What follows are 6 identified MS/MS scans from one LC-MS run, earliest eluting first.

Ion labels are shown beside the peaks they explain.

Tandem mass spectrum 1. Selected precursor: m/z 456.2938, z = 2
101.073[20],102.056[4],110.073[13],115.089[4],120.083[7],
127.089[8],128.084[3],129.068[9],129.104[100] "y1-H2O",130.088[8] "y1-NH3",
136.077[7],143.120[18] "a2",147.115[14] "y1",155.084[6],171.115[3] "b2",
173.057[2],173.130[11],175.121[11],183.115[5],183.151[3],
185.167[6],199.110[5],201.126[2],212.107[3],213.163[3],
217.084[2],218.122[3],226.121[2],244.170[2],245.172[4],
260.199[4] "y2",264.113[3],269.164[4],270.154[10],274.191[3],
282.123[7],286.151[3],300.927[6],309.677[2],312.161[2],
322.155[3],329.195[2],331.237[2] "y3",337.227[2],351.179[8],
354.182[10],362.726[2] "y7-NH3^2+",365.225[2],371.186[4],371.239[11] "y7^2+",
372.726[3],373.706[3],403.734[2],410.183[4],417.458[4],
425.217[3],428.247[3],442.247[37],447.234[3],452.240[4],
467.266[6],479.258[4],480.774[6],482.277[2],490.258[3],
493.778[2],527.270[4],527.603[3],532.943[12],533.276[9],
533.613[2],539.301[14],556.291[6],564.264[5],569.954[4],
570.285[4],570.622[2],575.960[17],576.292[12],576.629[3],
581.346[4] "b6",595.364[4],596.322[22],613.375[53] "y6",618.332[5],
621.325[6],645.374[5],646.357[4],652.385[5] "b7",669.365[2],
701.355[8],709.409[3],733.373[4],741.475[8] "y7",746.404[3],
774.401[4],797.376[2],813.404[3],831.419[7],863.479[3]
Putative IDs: {"GLKPNAAIK": "98%"}

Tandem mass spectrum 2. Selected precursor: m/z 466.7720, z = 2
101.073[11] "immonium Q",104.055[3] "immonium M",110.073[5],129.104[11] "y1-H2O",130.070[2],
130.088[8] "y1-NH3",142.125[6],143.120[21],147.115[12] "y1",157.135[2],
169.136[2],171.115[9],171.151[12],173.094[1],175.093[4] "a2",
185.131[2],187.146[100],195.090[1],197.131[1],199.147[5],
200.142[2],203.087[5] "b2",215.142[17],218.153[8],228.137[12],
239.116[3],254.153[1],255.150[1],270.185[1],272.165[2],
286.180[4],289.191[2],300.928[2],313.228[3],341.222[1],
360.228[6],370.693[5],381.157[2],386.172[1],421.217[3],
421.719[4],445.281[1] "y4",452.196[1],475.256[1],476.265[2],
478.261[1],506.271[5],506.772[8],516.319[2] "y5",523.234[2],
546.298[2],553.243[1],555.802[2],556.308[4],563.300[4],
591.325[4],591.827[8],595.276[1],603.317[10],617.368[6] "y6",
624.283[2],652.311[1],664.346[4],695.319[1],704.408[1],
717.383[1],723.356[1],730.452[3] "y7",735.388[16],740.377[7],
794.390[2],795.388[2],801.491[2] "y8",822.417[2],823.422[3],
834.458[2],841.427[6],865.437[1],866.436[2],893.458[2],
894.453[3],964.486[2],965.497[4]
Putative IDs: {"MAITAAQVK": "90%"}
Likely also present: TIAVGLTHGADAAAK, 3+, precursor 465.93. Ions: b2 215.142, y2 218.153, b3 286.180, y3 289.191, y4 360.228, y5 475.256, y7 603.317, y8 740.377, y9 841.427

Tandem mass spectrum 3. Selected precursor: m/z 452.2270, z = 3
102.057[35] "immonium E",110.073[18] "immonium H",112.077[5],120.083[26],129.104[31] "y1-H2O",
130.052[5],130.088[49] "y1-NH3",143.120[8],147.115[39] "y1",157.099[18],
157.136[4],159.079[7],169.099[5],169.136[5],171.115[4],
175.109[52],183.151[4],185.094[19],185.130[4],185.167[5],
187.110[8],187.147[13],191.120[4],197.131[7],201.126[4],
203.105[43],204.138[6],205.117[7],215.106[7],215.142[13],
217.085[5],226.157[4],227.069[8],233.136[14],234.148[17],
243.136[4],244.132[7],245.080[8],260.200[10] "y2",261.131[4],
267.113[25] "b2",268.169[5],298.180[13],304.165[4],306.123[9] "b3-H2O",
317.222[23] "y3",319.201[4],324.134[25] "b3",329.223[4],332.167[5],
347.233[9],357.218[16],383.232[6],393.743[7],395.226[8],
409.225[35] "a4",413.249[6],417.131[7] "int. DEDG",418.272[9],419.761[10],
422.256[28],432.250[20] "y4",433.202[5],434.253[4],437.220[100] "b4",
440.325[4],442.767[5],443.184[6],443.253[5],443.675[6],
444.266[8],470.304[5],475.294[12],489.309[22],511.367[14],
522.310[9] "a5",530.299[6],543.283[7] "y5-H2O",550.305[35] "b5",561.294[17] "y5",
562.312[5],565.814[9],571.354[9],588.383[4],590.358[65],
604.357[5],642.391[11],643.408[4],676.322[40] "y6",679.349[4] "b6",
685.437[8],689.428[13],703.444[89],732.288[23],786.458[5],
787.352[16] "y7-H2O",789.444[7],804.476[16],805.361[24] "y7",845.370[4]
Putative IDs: {"HEGILEDEDGIK": "99%"}

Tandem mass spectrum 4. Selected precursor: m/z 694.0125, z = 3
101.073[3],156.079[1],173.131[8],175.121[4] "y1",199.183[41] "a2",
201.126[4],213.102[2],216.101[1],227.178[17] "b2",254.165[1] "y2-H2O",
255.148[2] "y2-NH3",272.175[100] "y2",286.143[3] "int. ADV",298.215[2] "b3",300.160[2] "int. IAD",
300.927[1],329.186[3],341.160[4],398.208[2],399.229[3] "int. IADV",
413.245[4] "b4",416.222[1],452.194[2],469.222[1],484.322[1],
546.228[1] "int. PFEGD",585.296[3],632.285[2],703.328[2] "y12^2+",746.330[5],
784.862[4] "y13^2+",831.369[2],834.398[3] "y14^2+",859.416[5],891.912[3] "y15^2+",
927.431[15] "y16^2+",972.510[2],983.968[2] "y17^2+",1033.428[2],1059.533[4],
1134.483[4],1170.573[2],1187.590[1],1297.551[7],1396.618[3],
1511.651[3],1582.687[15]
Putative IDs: {"LIADVYTSDREPFEGDPR": "90%"}

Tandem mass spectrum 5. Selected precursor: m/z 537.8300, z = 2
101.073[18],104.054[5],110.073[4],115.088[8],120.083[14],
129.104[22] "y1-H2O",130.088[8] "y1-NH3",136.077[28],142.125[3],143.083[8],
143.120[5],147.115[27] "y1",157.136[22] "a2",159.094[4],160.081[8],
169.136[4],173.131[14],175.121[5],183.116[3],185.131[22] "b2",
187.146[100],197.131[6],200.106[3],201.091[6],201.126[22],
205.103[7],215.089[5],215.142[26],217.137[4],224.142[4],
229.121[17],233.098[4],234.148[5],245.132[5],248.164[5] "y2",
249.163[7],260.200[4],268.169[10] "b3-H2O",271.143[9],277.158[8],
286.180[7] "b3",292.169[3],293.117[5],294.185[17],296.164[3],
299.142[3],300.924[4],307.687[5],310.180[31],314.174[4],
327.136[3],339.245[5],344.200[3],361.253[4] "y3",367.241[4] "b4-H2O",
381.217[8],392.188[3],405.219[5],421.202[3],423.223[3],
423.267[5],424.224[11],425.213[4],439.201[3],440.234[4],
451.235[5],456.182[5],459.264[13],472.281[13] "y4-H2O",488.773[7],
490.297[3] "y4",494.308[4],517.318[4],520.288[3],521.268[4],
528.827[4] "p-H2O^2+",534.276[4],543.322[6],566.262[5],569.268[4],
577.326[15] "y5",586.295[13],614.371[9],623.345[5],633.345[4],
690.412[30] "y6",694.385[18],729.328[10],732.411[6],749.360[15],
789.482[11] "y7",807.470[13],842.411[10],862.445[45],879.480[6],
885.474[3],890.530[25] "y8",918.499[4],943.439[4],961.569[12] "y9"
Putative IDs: {"IATVISELTK": "99%"}
Likely also present: MTLYDFER, 2+, precursor 537.76. Ions: y1 175.121, b2 233.098, y3 451.235, y4 566.262, y5 729.328, y6 842.411

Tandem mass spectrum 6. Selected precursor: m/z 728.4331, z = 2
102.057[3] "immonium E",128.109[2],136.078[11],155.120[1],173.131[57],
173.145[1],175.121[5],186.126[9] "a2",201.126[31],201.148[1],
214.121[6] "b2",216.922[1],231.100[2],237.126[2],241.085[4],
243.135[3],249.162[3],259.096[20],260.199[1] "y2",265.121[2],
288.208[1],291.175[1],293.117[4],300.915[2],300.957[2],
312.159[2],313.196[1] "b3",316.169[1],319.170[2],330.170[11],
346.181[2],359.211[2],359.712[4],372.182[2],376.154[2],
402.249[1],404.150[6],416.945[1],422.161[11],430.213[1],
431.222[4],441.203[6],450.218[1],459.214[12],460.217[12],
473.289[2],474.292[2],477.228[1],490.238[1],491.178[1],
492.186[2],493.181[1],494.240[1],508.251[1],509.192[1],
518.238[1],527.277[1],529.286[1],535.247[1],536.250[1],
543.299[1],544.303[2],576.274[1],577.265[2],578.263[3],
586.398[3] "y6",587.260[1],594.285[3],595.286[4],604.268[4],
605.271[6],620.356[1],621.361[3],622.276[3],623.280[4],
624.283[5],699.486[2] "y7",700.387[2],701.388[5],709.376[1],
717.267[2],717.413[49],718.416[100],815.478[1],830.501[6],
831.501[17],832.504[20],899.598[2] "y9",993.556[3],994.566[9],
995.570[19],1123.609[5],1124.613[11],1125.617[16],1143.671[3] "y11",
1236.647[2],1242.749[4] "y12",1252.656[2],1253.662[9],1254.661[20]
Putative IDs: {"NVVDESILGGVILK": "90%"}

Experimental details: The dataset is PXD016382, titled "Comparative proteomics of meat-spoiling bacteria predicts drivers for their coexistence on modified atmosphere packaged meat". Proteins were digested with trypsin. Acquisition: HCD on Q Exactive HF-X.